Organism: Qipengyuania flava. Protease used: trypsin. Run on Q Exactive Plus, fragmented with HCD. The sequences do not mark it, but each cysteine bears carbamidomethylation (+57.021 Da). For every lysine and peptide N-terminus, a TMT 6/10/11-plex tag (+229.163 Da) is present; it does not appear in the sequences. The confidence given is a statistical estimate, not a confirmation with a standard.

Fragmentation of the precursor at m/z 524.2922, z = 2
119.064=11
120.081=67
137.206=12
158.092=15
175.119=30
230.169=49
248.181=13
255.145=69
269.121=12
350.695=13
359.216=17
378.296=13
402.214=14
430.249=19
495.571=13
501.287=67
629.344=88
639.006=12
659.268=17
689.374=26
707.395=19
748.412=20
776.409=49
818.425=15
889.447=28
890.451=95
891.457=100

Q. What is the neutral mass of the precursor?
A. 1046.570 Da, i.e. (m/z − 1.00728) × 2.

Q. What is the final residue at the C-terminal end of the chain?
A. Arginine [R].

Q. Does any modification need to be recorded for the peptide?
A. No modifications to list.

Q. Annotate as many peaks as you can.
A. 175.119 y(1) +R, 689.374 y(6), 359.216 b(1) +E, 430.249 b(2) +A, 501.287 b(3) +A, 629.344 b(4) +Q, 776.409 b(5) +F, 158.092 y(1)-17, 255.145 y(2)-17, 402.214 y(3)-17, 120.081 immonium F, 230.169 cleaved tag

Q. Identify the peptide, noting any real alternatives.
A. EAAQFPR
Chance of being right: 99%

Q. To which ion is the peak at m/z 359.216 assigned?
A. Assignment for m/z 359.216: b(1), i.e. the first residue (E), charge 1+.

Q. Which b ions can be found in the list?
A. b1, b2, b3, b4 and b5.

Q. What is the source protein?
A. Arginine--tRNA ligase (argS, A0A3T1CGZ1), residues 495 to 501.